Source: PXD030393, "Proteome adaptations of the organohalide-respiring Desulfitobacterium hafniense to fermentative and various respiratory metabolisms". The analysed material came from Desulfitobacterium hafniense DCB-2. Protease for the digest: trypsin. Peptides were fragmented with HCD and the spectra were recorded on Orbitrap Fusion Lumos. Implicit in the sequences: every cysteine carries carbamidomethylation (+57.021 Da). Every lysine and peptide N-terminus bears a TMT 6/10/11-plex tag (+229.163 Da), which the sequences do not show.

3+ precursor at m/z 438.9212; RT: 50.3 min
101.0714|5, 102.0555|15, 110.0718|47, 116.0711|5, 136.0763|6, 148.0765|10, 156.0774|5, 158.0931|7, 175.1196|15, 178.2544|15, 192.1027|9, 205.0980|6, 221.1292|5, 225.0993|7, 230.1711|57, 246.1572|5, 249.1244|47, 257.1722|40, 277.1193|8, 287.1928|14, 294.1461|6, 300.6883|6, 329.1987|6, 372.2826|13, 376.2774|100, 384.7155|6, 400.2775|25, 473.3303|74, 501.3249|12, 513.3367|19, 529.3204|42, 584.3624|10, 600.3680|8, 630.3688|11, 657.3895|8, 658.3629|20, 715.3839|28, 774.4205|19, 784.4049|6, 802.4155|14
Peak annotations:
376.2774,y1
513.3367,y2
257.1722,y2++
600.3680,y3
300.6883,y3++
657.3895,y4
329.1987,y4++
287.1928,b1
400.2775,b2
529.3204,b3
658.3629,b4
715.3839,b5
802.4155,b6
384.7155,y5-H2O++
784.4049,b6-H2O
372.2826,a2
501.3249,a3
630.3688,a4
774.4205,a6
225.0993,internal-SH
102.0555,imm. E
110.0718,imm. H
230.1711,whole tag
Peptide: GLEEGSHK [near certain, 99%]
PTMs: only the fixed ones | Chemical formula: C51[13C]8H97N13[15N]2O18 | Intensity explained: 69% | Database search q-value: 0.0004 | Species: Desulfitobacterium hafniense | Order not fixed by the main ion series: none